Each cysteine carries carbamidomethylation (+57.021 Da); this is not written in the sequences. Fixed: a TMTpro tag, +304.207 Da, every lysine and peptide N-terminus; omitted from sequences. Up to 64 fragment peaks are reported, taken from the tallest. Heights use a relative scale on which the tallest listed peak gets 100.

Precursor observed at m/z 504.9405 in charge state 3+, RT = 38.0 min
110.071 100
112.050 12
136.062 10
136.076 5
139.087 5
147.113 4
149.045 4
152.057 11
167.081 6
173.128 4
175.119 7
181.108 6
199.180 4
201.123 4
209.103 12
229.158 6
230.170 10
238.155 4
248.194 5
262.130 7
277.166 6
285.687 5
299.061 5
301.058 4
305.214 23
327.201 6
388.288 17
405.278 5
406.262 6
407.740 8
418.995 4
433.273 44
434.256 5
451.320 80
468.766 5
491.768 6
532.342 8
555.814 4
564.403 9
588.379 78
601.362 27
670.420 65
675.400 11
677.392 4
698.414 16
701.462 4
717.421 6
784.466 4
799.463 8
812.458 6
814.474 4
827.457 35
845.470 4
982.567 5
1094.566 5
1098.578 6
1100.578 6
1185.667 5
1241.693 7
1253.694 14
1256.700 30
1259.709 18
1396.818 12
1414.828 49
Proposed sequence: QVS(+79.97)PEHK - almost certain, 99%
Theoretical neutral mass: 1511.7994 Da; Matched intensity: 49%; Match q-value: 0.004; Specificity: one end was not made by the enzyme; Order taken from the database: none
Assigned peaks: 110.071 [Imm-H] | 305.214 [cleaved tag] | 405.278 [a_1] | 407.740 [y_4^2] | 433.273 [b_1] | 451.320 [y_1] | 532.342 [b_2] | 588.379 [y_2] | 601.362 [b_3-H3PO4] | 698.414 [b_4-H3PO4] | 717.421 [y_3] | 814.474 [y_4] | 827.457 [b_5-H3PO4] | 982.567 [y_6-H3PO4]

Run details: Sample: Rattus norvegicus. Proteolysis was carried out with trypsin. Acquisition was done on Q Exactive HF.